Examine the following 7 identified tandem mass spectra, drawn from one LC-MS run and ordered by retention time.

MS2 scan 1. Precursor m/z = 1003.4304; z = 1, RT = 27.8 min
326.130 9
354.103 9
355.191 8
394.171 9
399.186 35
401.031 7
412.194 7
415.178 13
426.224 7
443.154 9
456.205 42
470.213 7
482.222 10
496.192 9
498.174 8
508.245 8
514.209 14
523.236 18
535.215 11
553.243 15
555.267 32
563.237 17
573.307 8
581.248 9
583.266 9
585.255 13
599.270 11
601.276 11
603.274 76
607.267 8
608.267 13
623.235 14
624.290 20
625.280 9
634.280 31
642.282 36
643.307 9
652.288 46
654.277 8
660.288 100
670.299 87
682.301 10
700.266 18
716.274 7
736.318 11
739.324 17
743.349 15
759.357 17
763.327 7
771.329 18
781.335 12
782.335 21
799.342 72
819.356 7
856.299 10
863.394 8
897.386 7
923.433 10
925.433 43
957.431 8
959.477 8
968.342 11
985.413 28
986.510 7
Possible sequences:
1) EDVGPTAEW - high
Precursor mass error: -6.3 ppm
Source protein: Kinesin light chain 2 (KLC2, Q9H0B6)
Explained peaks:
326.130 9 unknown
354.103 9 unknown
355.191 8 internal VGPT
394.171 9 unknown
399.186 35 internal PTAE
401.031 7 unknown
412.194 7 unknown
415.178 13 unknown
426.224 7 unknown
443.154 9 unknown
456.205 42 unknown
470.213 7 unknown
482.222 10 unknown
496.192 9 unknown
498.174 8 unknown
508.245 8 unknown
514.209 14 unknown
523.236 18 unknown
535.215 11 unknown
553.243 15 unknown
555.267 32 unknown
563.237 17 unknown
573.307 8 unknown
581.248 9 b6-H2O
583.266 9 unknown
585.255 13 y5-H2O
599.270 11 b6
601.276 11 unknown
603.274 76 y5
607.267 8 unknown
608.267 13 unknown
623.235 14 unknown
624.290 20 unknown
625.280 9 unknown
634.280 31 unknown
642.282 36 y6-H2O
643.307 9 unknown
652.288 46 b7-H2O
654.277 8 unknown
660.288 100 y6
670.299 87 b7
682.301 10 unknown
700.266 18 unknown
716.274 7 unknown
736.318 11 unknown
739.324 17 unknown
743.349 15 unknown
759.357 17 y7
763.327 7 unknown
771.329 18 unknown
781.335 12 b8-H2O
782.335 21 unknown
799.342 72 b8
819.356 7 unknown
856.299 10 unknown
863.394 8 unknown
897.386 7 unknown
923.433 10 unknown
925.433 43 unknown
957.431 8 unknown
959.477 8 unknown
968.342 11 unknown
985.413 28 precursor-H2O
986.510 7 unknown

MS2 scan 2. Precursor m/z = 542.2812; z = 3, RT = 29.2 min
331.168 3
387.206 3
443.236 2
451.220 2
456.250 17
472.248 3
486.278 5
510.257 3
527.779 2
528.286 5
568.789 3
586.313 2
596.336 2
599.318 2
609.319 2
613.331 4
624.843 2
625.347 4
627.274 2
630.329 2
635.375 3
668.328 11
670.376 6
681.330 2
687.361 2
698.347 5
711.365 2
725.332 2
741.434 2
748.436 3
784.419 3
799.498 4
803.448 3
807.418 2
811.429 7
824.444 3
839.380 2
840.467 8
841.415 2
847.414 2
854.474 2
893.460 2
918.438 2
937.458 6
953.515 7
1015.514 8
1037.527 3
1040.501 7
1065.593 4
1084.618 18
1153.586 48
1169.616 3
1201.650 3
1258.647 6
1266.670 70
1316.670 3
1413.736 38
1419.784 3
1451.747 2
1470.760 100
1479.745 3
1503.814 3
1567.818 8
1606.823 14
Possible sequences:
1) GPGFLSIERPDSRPP - high
Precursor mass error: -9.3 ppm
Explained peaks:
331.168 3 unknown
387.206 3 unknown
443.236 2 unknown
451.220 2 unknown
456.250 17 y4
472.248 3 b5
486.278 5 unknown
510.257 3 unknown
527.779 2 b10^2
528.286 5 unknown
568.789 3 y10-NH3^2
586.313 2 unknown
596.336 2 unknown
599.318 2 unknown
609.319 2 unknown
613.331 4 unknown
624.843 2 y11-H2O^2
625.347 4 y11-NH3^2
627.274 2 unknown
630.329 2 unknown
635.375 3 unknown
668.328 11 y6
670.376 6 unknown
681.330 2 unknown
687.361 2 unknown
698.347 5 b13-NH3^2
711.365 2 unknown
725.332 2 unknown
741.434 2 unknown
748.436 3 unknown
784.419 3 y14^2
799.498 4 unknown
803.448 3 unknown
807.418 2 y7-NH3
811.429 7 unknown
824.444 3 y7
839.380 2 unknown
840.467 8 unknown
841.415 2 unknown
847.414 2 unknown
854.474 2 unknown
893.460 2 unknown
918.438 2 unknown
937.458 6 unknown
953.515 7 unknown
1015.514 8 unknown
1037.527 3 b10-NH3
1040.501 7 unknown
1065.593 4 unknown
1084.618 18 unknown
1153.586 48 y10
1169.616 3 b11
1201.650 3 unknown
1258.647 6 unknown
1266.670 70 y11
1316.670 3 unknown
1413.736 38 y12
1419.784 3 unknown
1451.747 2 unknown
1470.760 100 y13
1479.745 3 unknown
1503.814 3 unknown
1567.818 8 y14
1606.823 14 unknown

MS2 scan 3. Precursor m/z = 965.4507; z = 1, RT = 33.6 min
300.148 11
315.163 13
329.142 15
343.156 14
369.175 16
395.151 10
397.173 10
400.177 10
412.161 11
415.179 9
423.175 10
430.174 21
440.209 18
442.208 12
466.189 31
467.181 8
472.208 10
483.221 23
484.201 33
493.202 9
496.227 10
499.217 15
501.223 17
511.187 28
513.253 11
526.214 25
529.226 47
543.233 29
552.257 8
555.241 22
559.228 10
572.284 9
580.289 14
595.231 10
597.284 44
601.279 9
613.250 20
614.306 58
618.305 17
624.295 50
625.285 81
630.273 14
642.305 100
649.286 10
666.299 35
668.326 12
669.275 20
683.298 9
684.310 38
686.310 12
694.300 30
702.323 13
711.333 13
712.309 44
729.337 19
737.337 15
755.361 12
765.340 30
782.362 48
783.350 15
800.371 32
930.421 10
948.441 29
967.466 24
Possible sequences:
1) EAVDNLSAF - high
Precursor mass error: -7.0 ppm
Source protein: Talin-1 (TLN1, Q9Y490)
Explained peaks:
300.148 11 b3
315.163 13 internal NLS
329.142 15 internal VDN
343.156 14 internal DNL
369.175 16 unknown
395.151 10 unknown
397.173 10 b4-H2O
400.177 10 internal AVDN
412.161 11 unknown
415.179 9 b4
423.175 10 unknown
430.174 21 unknown
440.209 18 unknown
442.208 12 unknown
466.189 31 unknown
467.181 8 unknown
472.208 10 unknown
483.221 23 unknown
484.201 33 unknown
493.202 9 unknown
496.227 10 unknown
499.217 15 unknown
501.223 17 a5
511.187 28 unknown
513.253 11 unknown
526.214 25 unknown
529.226 47 b5
543.233 29 unknown
552.257 8 unknown
555.241 22 unknown
559.228 10 unknown
572.284 9 unknown
580.289 14 unknown
595.231 10 unknown
597.284 44 unknown
601.279 9 unknown
613.250 20 unknown
614.306 58 a6
618.305 17 unknown
624.295 50 b6-H2O
625.285 81 b6-NH3
630.273 14 unknown
642.305 100 b6
649.286 10 y6-NH3
666.299 35 y6
668.326 12 unknown
669.275 20 unknown
683.298 9 unknown
684.310 38 unknown
686.310 12 unknown
694.300 30 unknown
702.323 13 unknown
711.333 13 b7-H2O
712.309 44 b7-NH3
729.337 19 b7
737.337 15 unknown
755.361 12 unknown
765.340 30 unknown
782.362 48 b8-H2O
783.350 15 b8-NH3
800.371 32 b8
930.421 10 unknown
948.441 29 unknown
967.466 24 unknown

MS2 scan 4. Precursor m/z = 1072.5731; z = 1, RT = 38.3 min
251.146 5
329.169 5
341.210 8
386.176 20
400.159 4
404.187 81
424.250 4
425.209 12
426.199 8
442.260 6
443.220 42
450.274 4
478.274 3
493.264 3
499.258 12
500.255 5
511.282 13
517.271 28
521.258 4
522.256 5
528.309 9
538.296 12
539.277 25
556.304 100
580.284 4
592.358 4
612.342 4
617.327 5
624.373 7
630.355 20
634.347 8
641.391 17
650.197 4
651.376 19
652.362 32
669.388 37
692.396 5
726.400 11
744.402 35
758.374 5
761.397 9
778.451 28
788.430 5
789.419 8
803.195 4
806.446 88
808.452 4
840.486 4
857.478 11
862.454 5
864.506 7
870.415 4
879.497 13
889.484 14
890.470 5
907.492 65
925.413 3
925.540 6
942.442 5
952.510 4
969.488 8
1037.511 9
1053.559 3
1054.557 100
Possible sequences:
1) NTINLIHTF - high
Precursor mass error: -5.1 ppm
Source protein: Actin-related protein 2/3 complex subunit 2 (ARPC2, O15144)
Explained peaks:
251.146 5 internal IH
329.169 5 unknown
341.210 8 internal INL
386.176 20 y3-H2O
400.159 4 unknown
404.187 81 y3
424.250 4 unknown
425.209 12 b4-H2O
426.199 8 b4-NH3
442.260 6 internal TINL
443.220 42 b4
450.274 4 unknown
478.274 3 internal NLIH
493.264 3 unknown
499.258 12 y4-H2O
500.255 5 y4-H2O isotope
511.282 13 unknown
517.271 28 y4
521.258 4 unknown
522.256 5 unknown
528.309 9 a5
538.296 12 b5-H2O
539.277 25 b5-NH3
556.304 100 b5
580.284 4 unknown
592.358 4 unknown
612.342 4 y5-H2O
617.327 5 unknown
624.373 7 unknown
630.355 20 y5
634.347 8 unknown
641.391 17 a6
650.197 4 unknown
651.376 19 b6-H2O
652.362 32 b6-NH3
669.388 37 b6
692.396 5 unknown
726.400 11 unknown
744.402 35 y6
758.374 5 unknown
761.397 9 unknown
778.451 28 a7
788.430 5 b7-H2O
789.419 8 b7-NH3
803.195 4 unknown
806.446 88 b7
808.452 4 unknown
840.486 4 unknown
857.478 11 y7
862.454 5 unknown
864.506 7 unknown
870.415 4 unknown
879.497 13 a8
889.484 14 b8-H2O
890.470 5 b8-NH3
907.492 65 b8
925.413 3 unknown
925.540 6 unknown
942.442 5 unknown
952.510 4 unknown
969.488 8 unknown
1037.511 9 unknown
1053.559 3 unknown
1054.557 100 precursor-H2O

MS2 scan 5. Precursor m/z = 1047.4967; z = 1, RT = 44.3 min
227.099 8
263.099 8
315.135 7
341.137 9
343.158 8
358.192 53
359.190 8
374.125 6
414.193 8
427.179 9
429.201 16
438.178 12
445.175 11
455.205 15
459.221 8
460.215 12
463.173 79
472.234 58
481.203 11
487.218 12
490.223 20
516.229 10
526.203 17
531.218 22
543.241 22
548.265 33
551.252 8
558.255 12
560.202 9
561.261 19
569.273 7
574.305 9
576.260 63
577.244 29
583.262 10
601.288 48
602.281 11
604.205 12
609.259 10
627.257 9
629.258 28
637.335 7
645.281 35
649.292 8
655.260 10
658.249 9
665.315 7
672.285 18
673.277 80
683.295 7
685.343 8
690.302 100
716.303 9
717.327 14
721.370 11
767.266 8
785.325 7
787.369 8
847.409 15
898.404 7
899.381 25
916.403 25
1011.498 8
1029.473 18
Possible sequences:
1) AEFDLNPEL - high
Precursor mass error: -2.5 ppm
Source protein: RAS guanyl-releasing protein 2 (RASGRP2, Q7LDG7)
Explained peaks:
227.099 8 internal PE
263.099 8 internal FD
315.135 7 unknown
341.137 9 internal NPE
343.158 8 internal DLN
358.192 53 y3
359.190 8 y3 isotope
374.125 6 unknown
414.193 8 unknown
427.179 9 unknown
429.201 16 unknown
438.178 12 unknown
445.175 11 unknown
455.205 15 y4-NH3
459.221 8 unknown
460.215 12 unknown
463.173 79 b4
472.234 58 y4
481.203 11 unknown
487.218 12 unknown
490.223 20 internal FDLN
516.229 10 unknown
526.203 17 unknown
531.218 22 unknown
543.241 22 unknown
548.265 33 a5
551.252 8 unknown
558.255 12 b5-H2O
560.202 9 unknown
561.261 19 unknown
569.273 7 unknown
574.305 9 unknown
576.260 63 b5
577.244 29 unknown
583.262 10 unknown
601.288 48 unknown
602.281 11 unknown
604.205 12 unknown
609.259 10 unknown
627.257 9 unknown
629.258 28 unknown
637.335 7 unknown
645.281 35 unknown
649.292 8 unknown
655.260 10 unknown
658.249 9 unknown
665.315 7 unknown
672.285 18 b6-H2O
673.277 80 b6-NH3
683.295 7 unknown
685.343 8 unknown
690.302 100 b6
716.303 9 unknown
717.327 14 unknown
721.370 11 unknown
767.266 8 unknown
785.325 7 unknown
787.369 8 unknown
847.409 15 y7
898.404 7 unknown
899.381 25 unknown
916.403 25 b8
1011.498 8 unknown
1029.473 18 precursor-H2O

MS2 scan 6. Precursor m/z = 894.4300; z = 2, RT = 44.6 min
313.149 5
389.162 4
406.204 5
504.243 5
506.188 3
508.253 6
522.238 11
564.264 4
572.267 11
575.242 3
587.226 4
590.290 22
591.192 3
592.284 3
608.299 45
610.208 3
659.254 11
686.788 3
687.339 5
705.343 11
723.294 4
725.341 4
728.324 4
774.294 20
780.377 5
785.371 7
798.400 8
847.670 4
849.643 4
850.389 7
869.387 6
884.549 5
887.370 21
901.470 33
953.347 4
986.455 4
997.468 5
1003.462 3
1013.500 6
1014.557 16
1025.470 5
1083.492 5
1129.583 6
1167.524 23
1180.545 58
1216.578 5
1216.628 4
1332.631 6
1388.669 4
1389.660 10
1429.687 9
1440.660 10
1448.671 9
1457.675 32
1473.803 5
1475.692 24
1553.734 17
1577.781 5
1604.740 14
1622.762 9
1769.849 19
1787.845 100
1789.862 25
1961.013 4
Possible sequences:
1) NYKTTPPVLDSDGSFF - high
Precursor mass error: +2.3 ppm
Explained peaks:
313.149 5 y2
389.162 4 unknown
406.204 5 b3
504.243 5 unknown
506.188 3 unknown
508.253 6 unknown
522.238 11 unknown
564.264 4 unknown
572.267 11 unknown
575.242 3 unknown
587.226 4 unknown
590.290 22 b5-H2O
591.192 3 unknown
592.284 3 unknown
608.299 45 b5
610.208 3 unknown
659.254 11 y6
686.788 3 unknown
687.339 5 b6-H2O
705.343 11 b6
723.294 4 unknown
725.341 4 unknown
728.324 4 unknown
774.294 20 y7
780.377 5 unknown
785.371 7 b7-NH3
798.400 8 unknown
847.670 4 unknown
849.643 4 unknown
850.389 7 unknown
869.387 6 unknown
884.549 5 unknown
887.370 21 y8
901.470 33 b8
953.347 4 unknown
986.455 4 y9
997.468 5 unknown
1003.462 3 unknown
1013.500 6 unknown
1014.557 16 b9
1025.470 5 unknown
1083.492 5 y10
1129.583 6 b10
1167.524 23 unknown
1180.545 58 y11
1216.578 5 unknown
1216.628 4 b11
1332.631 6 unknown
1388.669 4 b13
1389.660 10 unknown
1429.687 9 unknown
1440.660 10 unknown
1448.671 9 unknown
1457.675 32 b14-H2O
1473.803 5 unknown
1475.692 24 b14
1553.734 17 unknown
1577.781 5 unknown
1604.740 14 b15-H2O
1622.762 9 b15
1769.849 19 unknown
1787.845 100 precursor
1789.862 25 unknown
1961.013 4 unknown

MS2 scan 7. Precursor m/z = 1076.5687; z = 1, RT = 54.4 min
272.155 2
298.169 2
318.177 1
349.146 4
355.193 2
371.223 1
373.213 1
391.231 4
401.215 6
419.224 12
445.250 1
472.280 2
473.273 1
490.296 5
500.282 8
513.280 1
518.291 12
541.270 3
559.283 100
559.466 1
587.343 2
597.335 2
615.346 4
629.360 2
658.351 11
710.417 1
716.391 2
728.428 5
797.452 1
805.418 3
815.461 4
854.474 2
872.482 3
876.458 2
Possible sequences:
1) TVAFVPISGW - high
Precursor mass error: -8.2 ppm
Explained peaks:
272.155 2 b3
298.169 2 internal PIS
318.177 1 internal VAF
349.146 4 y3
355.193 2 internal PISG
371.223 1 unknown
373.213 1 unknown
391.231 4 a4
401.215 6 unknown
419.224 12 b4
445.250 1 unknown
472.280 2 unknown
473.273 1 unknown
490.296 5 a5
500.282 8 b5-H2O
513.280 1 unknown
518.291 12 b5
541.270 3 y5-H2O
559.283 100 y5
559.466 1 unknown
587.343 2 a6
597.335 2 b6-H2O
615.346 4 b6
629.360 2 unknown
658.351 11 y6
710.417 1 b7-H2O
716.391 2 unknown
728.428 5 b7
797.452 1 b8-H2O
805.418 3 y7
815.461 4 b8
854.474 2 b9-H2O
872.482 3 b9
876.458 2 y8

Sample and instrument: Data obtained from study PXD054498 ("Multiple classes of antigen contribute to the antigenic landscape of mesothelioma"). Organism of origin: Homo sapiens. The study maps the HLA class I immunopeptidome of mesothelioma to find candidate vaccine antigens such as cancer-testis antigens, endogenous retrovirus peptides and modified peptides. This deposit holds four pleural effusion cell samples, one per patient with epithelioid mesothelioma, each analysed once; there is no control group. Digestion protocol: none (no protease). Instrument of acquisition: Bruker Daltonics timsTOF series.